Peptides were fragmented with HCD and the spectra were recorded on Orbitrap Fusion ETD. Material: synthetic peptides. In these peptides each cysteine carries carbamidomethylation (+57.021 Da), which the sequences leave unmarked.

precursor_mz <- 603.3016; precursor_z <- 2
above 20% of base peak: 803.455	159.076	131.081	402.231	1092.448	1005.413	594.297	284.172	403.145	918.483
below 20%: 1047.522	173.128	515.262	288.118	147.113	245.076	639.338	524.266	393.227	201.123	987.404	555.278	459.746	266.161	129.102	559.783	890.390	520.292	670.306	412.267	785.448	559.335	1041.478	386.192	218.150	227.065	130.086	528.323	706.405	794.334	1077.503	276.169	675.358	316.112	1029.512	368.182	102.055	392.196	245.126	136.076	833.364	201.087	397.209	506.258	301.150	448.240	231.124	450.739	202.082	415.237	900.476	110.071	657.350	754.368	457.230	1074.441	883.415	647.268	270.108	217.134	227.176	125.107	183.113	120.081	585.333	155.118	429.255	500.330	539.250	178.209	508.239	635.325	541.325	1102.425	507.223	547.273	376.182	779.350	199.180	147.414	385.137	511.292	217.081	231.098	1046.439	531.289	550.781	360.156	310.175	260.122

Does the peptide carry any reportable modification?
No, none.

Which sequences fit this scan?
SAEDPFFKHK
Confidence: almost certain

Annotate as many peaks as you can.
[(102.055, "immonium E"), (110.071, "immonium H"), (120.081, "immonium F"), (129.102, "y1-18"), (130.086, "y1-17"), (131.081, "a2"), (147.113, "y1"), (159.076, "b2"), (201.087, "internal-AE"), (217.081, "internal-ED-28"), (217.134, "internal-PF-28"), (227.065, "internal-ED-18"), (245.076, "internal-ED"), (245.126, "internal-PF"), (260.122, "a3"), (266.161, "y2-18"), (270.108, "b3-18"), (276.169, "internal-FK"), (284.172, "y2"), (288.118, "b3"), (316.112, "internal-AED"), (360.156, "internal-DPF"), (385.137, "b4-18"), (392.196, "internal-PFF"), (402.231, "y6^2+"), (403.145, "b4"), (412.267, "y3"), (450.739, "y7-18^2+"), (459.746, "y7^2+"), (507.223, "internal-DPFF"), (515.262, "y8-18^2+"), (520.292, "internal-PFFK"), (524.266, "y8^2+"), (541.325, "y4-18"), (550.781, "y9-18^2+"), (559.335, "y4"), (559.783, "y9^2+"), (594.297, "precursor-18^2+"), (647.268, "b6"), (657.350, "internal-PFFKH"), (706.405, "y5"), (794.334, "b7"), (803.455, "y6"), (900.476, "y7-18"), (918.483, "y7"), (1029.512, "y8-18"), (1041.478, "b9-18"), (1047.522, "y8")]

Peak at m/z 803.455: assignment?
The peak at m/z 803.455 belongs to y6, i.e. the last 6 residues (PFFKHK), charge 1+.

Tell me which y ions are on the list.
y1, y2, y3, y4, y5, y6, y7, y8 and y9.

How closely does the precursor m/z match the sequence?
The calculated m/z is 603.3011, so the error is +0.8 ppm.

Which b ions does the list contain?
b2, b3, b4, b6 and b7.